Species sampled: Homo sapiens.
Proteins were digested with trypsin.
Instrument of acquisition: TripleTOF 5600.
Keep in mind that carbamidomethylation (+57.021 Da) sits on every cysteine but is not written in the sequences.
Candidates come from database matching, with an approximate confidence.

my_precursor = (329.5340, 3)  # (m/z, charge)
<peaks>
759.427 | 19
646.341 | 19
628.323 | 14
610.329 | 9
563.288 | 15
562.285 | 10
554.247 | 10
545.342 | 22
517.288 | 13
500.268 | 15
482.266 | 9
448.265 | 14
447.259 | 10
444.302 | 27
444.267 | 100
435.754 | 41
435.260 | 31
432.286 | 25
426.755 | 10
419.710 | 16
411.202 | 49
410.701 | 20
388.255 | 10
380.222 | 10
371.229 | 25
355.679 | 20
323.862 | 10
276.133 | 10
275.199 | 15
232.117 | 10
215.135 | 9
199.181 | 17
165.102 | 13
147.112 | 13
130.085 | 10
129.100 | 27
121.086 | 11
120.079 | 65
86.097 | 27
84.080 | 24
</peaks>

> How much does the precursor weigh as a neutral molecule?
985.580 Da [(m/z − 1.00728) × 3].

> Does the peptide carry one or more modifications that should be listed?
No modification to report.

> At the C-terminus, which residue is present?
K (lysine).

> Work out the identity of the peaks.
y1 = 147.112, y3 = 388.255, y4 = 517.288, y5 = 646.341, y6 = 759.427, y6(2+) = 380.222, y7(2+) = 444.267, y1-NH3 = 130.085, y3-NH3 = 371.229, y4-NH3 = 500.268, y5-H2O = 628.323, y7-H2O(2+) = 435.260, y7-NH3(2+) = 435.754, p-NH3(3+) = 323.862, imm(K-NH3) = 84.080, imm(L/I) = 86.097

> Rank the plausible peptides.
1. VKLEEQLK: 0.99

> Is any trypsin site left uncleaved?
Yes, 1; the enzyme did not cut after K2.

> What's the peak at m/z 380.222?
m/z 380.222 is y6(2+): the last 6 residues (LEEQLK), charge 2+.

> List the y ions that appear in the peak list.
y1, y3, y4, y5, y6 and y7.